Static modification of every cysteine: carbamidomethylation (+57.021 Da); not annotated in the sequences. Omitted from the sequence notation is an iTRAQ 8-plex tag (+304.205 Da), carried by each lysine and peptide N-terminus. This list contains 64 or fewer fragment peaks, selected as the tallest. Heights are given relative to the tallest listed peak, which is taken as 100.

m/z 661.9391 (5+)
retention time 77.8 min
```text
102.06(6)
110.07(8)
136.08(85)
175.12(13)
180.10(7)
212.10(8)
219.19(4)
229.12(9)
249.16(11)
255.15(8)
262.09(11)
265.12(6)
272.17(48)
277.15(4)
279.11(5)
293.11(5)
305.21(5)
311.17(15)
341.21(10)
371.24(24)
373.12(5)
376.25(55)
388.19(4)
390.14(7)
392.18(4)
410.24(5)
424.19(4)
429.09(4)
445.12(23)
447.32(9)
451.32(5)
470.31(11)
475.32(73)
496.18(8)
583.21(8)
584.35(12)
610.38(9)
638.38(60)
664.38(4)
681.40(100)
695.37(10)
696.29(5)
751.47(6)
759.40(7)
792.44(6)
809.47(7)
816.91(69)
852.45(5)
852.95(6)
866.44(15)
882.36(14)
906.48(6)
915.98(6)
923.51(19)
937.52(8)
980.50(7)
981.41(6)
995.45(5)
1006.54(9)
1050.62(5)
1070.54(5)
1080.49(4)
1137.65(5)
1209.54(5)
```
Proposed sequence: AVYLGELSHDQDVVEYIM(ox)NQPNVVPR
How sure: near certain, 99%
Modifications: oxidation on M18; Elemental formula: C139[13C]7H229N38[15N]O46S; Monoisotopic mass: 3304.6705 Da; Cleavages seen: 22 of 25; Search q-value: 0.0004; Observed mass: 3304.659 Da; Stretches of unproven order: G5-E6, H9-D10, Y16-I17
Annotation:
```text
102.06(6) = imm E
110.07(8) = imm H
136.08(85) = imm Y
175.12(13) = y1+
180.10(7) = ?
212.10(8) = int. PN
219.19(4) = ?
229.12(9) = int. VE
249.16(11) = int. YL-CO
255.15(8) = y2-NH3+
262.09(11) = int. M(ox)N
265.12(6) = int. EY-CO
272.17(48) = y2+
277.15(4) = int. YL
279.11(5) = ?
293.11(5) = int. EY
305.21(5) = intact tag
311.17(15) = int. PNV
341.21(10) = y6++
371.24(24) = y3+
373.12(5) = ?
376.25(55) = b1+
388.19(4) = ?
390.14(7) = int. M(ox)NQ
392.18(4) = int. VEY
410.24(5) = int. PNVV
424.19(4) = int. YIM(ox)
429.09(4) = ?
445.12(23) = ?
447.32(9) = a2+
451.32(5) = ?
470.31(11) = y4+
475.32(73) = b2+
496.18(8) = int. HDQD
583.21(8) = ?
584.35(12) = y5+
610.38(9) = a3+
638.38(60) = b3+
664.38(4) = y6-NH3+
681.40(100) = y6+
695.37(10) = b10++
696.29(5) = ?
751.47(6) = b4+
759.40(7) = b11++
792.44(6) = y7-NH3+
809.47(7) = y7+
816.91(69) = b12++
852.45(5) = ?
852.95(6) = ?
866.44(15) = b13++
882.36(14) = ?
906.48(6) = y8-NH3+
915.98(6) = b14++
923.51(19) = y8+
937.52(8) = b6+
980.50(7) = b15++
981.41(6) = ?
995.45(5) = ?
1006.54(9) = y9-CH4SO+
1050.62(5) = b7+
1070.54(5) = y9+
1080.49(4) = ?
1137.65(5) = b8+
1209.54(5) = ?
```

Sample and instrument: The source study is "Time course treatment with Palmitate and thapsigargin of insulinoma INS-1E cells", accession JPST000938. Origin (species): Rattus rattus. The sample: material: INS-1E insulinoma cells; strain: INS-1E. Protein digestion was performed with trypsin. Spectra were recorded on LTQ Orbitrap Velos using HCD fragmentation.